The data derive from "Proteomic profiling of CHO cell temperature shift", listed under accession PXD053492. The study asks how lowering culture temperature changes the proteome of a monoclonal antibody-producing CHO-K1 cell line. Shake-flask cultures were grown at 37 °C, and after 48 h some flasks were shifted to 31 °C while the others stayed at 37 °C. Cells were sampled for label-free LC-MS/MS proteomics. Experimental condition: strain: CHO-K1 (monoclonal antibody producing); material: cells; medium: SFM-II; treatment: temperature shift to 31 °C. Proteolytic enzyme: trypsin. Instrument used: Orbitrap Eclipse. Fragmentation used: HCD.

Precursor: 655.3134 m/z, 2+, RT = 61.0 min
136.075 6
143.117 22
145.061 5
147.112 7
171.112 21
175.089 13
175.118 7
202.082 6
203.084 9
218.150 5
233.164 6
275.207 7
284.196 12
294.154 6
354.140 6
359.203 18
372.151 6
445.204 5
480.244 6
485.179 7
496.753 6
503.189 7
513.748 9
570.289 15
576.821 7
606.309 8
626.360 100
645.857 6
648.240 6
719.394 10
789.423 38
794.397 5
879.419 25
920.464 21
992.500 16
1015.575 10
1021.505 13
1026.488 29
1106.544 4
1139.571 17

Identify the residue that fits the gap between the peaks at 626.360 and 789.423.
Taking the difference yields 163.063, in agreement with tyrosine (Y), residue mass 163.063.

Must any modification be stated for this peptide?
No, none to report.

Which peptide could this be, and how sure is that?
1. SGGSTMYPGLPSR, confident, 99%

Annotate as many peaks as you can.
mz,ion
136.075,immonium Y
143.117,int GL-CO
145.061,b2+
171.112,int GL
175.118,y1+
202.082,b3+
359.203,y3+
372.151,b5-H2O+
503.189,b6-H2O+
626.360,y6+
789.423,y7+
920.464,y8+
1021.505,y9+

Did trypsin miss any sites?
None.